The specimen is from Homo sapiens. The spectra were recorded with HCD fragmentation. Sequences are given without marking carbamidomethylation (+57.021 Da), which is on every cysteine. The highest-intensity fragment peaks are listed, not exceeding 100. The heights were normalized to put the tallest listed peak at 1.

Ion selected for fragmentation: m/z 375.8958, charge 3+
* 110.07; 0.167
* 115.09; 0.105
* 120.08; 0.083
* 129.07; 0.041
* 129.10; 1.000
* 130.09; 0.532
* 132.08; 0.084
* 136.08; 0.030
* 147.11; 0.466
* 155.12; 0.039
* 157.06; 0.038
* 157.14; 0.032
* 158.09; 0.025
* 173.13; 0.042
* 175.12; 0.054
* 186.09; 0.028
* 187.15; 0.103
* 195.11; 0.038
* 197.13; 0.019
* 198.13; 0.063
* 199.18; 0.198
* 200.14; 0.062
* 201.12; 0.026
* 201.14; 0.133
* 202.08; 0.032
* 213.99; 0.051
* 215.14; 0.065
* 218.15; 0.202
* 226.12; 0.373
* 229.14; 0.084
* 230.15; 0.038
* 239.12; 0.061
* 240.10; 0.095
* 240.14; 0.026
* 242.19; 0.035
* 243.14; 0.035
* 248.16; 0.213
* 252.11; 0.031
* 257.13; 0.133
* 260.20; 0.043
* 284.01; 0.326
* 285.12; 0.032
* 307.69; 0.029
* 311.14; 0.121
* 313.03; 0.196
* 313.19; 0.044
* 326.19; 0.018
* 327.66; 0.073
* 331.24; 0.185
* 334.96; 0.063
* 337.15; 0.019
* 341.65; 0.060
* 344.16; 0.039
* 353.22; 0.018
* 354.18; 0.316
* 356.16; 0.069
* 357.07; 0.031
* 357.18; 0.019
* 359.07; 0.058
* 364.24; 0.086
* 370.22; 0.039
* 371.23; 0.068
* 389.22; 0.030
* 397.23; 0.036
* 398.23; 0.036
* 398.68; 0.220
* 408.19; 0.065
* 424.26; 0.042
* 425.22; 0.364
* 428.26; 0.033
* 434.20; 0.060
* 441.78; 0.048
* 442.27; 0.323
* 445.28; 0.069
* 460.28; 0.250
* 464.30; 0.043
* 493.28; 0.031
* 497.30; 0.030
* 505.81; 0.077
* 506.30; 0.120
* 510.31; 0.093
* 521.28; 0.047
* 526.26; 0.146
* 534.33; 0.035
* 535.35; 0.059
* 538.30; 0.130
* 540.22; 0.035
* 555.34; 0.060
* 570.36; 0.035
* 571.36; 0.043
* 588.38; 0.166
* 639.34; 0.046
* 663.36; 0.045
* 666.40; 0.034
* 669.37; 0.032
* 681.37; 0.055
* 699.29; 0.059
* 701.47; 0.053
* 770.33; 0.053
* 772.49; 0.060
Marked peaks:
y1+	147.11
y2+	218.15
y3+	331.24
y4+	460.28
y5+	588.38
y6+	701.47
y7+	772.49
b2+	226.12
b3+	354.18
b4+	425.22
b5+	538.30
b6+	666.40
b7++	398.23
y1-H2O+	129.10
y1-NH3+	130.09
y2-H2O+	200.14
y2-NH3+	201.12
y4-H2O+	442.27
y5-H2O+	570.36
y8-H2O++	441.78
y9-H2O++	505.81
y9-NH3++	506.30
b3-NH3+	337.15
b4-NH3+	408.19
b5-NH3+	521.28
b7-H2O++	389.22
a2+	198.13
a3+	326.19
a5+	510.31
p-NH3+++	370.22
internal-EL-CO	215.14
internal-LK	242.19
internal-EL	243.14
internal-QAL	313.19
internal-LKE-H2O	353.22
internal-LKE	371.23
Shortlist: {"PQQALKELAK": "99%"}
PTMs: none
Chemical formula: C50H88N14O15
Mass error: +9.1 ppm
Explained intensity: 55%
Protein: DNA excision repair protein ERCC-1 (ERCC1, P07992)
Measured neutral mass: 1124.666 Da
Order not fixed by the main ion series: P1-Q2